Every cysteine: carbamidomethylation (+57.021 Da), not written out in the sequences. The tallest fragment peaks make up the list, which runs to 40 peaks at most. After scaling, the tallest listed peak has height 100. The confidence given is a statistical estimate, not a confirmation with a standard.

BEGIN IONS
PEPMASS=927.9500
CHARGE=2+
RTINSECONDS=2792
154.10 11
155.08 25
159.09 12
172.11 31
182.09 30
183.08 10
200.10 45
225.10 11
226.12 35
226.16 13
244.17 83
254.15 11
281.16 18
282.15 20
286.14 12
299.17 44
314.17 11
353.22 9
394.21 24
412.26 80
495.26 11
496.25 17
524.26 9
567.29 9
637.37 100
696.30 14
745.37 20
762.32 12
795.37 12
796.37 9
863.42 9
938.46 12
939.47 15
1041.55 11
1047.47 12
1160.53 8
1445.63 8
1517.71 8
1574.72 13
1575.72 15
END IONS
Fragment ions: 1041.55 y9, 1517.71 y13, 225.10 b2 +HS
Top candidate: HSIDMETPVLEDALER
Match probability: 60%
Runners-up: none
Measured neutral mass: 1853.885 Da

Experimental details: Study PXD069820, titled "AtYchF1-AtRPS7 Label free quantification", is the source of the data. Sample origin: Arabidopsis thaliana. Sample details: material: whole seedlings; time: 11 days old. Digestion protease: trypsin. MS/MS on Orbitrap Fusion Lumos, fragmentation by HCD.